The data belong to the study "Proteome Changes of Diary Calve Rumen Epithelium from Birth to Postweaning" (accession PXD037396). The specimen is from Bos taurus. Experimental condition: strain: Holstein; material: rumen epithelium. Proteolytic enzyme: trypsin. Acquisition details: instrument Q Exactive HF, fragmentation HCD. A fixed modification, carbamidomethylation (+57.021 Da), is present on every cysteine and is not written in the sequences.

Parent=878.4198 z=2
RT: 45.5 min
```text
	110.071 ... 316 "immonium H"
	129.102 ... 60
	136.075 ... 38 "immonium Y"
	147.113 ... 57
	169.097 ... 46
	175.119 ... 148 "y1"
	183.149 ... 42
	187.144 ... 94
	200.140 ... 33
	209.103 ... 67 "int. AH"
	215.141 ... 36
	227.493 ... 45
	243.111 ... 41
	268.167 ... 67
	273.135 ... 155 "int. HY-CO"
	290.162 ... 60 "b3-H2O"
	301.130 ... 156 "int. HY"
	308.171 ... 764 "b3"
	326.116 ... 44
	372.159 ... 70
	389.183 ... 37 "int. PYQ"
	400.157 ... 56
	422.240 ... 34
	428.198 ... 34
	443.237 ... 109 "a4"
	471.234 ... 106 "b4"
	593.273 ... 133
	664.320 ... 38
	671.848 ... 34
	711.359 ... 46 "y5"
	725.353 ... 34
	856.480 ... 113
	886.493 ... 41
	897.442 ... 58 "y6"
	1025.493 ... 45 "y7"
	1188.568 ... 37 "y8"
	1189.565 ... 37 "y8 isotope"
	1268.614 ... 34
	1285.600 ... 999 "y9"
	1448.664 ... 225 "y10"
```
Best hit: VAHYPYQWYLMER (99%)
Monoisotopic mass: 1754.8239 Da | Error: +0.7 ppm | Matched intensity: 74% | Bond coverage: 7 of 12 | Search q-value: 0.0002 | Protein match: NADH dehydrogenase [ubiquinone] 1 alpha subcomplex subunit 1 (NDUFA1, Q02377) | Residues: 38-50 | Precursor neutral mass: 1754.825 Da | Residues whose order the peaks leave open: V1-H3, Y9-E12